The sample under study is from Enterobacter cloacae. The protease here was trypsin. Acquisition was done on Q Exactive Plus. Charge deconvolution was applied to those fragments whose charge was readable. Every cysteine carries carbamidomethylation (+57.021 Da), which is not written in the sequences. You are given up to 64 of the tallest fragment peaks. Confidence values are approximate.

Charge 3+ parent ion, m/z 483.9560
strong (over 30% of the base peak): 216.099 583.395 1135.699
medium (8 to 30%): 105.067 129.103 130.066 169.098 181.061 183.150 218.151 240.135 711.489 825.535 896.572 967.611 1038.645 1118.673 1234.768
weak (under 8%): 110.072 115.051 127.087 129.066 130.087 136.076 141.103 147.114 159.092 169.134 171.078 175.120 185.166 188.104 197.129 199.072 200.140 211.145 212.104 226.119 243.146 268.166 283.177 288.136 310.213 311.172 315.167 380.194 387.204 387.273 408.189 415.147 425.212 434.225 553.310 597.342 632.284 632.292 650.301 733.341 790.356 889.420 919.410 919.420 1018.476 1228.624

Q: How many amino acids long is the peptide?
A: The peptide has 14 residues.

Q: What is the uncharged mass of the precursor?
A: 1448.846 Da, i.e. (m/z − 1.00728) × 3.

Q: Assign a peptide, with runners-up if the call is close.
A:
- SQVPAAANKPVVLR, probability 99%

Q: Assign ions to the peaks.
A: 175.12 y1+; 387.27 y3+; 583.40 y5+; 711.49 y6+; 825.54 y7+; 896.57 y8+; 967.61 y9+; 1038.65 y10+; 1135.70 y11+; 1234.77 y12+; 216.10 b2+; 315.17 b3+; 1118.67 y11-NH3+; 199.07 b2-NH3+; 188.10 a2+; 141.10 PA-CO internal; 169.10 PA internal; 169.13 VP-CO internal; 197.13 VP internal; 240.14 PAA internal; 243.15 NK internal; 268.17 VPA internal; 311.17 PAAA internal; 425.21 PAAAN internal; 553.31 PAAANK internal

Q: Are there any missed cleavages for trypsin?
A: Zero.

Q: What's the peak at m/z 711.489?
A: m/z 711.489 is labelled y6+, which refers to the last 6 residues (KPVVLR), charge 1+.

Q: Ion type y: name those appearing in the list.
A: y1, y3, y5, y6, y7, y8, y9, y10, y11 and y12.

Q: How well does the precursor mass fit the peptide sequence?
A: The calculated m/z comes out at 483.9561, for an error of -0.1 ppm.